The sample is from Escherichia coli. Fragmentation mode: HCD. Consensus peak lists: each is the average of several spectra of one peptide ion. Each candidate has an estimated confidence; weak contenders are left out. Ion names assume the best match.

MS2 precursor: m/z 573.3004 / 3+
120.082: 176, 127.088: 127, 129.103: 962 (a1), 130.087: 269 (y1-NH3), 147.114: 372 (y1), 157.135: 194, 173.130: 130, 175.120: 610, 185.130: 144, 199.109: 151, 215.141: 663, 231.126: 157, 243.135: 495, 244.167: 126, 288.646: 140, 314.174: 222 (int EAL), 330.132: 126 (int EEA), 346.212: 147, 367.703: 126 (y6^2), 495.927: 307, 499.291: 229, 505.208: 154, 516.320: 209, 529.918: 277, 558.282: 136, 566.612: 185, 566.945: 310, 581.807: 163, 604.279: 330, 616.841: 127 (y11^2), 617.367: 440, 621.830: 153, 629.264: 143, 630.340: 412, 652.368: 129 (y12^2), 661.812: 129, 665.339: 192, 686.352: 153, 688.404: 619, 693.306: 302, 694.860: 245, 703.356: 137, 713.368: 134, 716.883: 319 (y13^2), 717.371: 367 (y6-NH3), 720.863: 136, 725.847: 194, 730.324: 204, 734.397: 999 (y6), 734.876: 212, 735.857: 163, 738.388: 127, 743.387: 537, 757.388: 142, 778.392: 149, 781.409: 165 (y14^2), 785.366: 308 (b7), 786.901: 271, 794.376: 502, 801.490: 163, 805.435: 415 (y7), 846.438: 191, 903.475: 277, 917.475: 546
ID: (+43.01)-IEEALGEKAPYNGRK
Estimated probability: 80%
Could also be: IEEALGEK(+43.01)APYNGRK, 15%